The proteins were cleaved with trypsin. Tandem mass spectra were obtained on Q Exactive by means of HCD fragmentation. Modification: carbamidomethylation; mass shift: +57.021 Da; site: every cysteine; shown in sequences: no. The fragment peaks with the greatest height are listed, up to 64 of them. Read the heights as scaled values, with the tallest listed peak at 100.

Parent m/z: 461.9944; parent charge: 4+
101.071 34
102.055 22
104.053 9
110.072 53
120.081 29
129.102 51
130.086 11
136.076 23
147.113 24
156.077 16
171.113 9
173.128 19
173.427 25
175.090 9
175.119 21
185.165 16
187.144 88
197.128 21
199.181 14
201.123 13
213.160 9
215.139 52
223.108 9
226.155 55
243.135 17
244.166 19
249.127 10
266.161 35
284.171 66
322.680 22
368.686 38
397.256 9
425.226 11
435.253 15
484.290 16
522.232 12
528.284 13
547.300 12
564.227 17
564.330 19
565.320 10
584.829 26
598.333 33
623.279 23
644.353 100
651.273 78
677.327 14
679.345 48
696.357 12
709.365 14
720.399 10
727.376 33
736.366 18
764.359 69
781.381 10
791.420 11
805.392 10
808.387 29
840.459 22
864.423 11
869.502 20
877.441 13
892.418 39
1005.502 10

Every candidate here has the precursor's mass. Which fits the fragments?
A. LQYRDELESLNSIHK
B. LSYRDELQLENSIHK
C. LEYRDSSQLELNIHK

Select B (LSYRDELQLENSIHK). Matched fragment ions of the b and y series: 7 for A, 11 for B and 8 for C.

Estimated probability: 99%
Identified fragments:
  101.07 immonium Q
  102.06 immonium E
  110.07 immonium H
  129.10 y1-H2O
  130.09 y1-NH3
  136.08 immonium Y
  147.11 y1
  173.13 a2
  201.12 b2
  266.16 y2-H2O
  284.17 y2
  397.26 y3
  484.29 y4
  522.23 SYRD internal
  598.33 y5
  709.37 y6-H2O
  727.38 y6
  736.37 a6
  764.36 b6
  840.46 y7
  877.44 b7
  1005.50 b8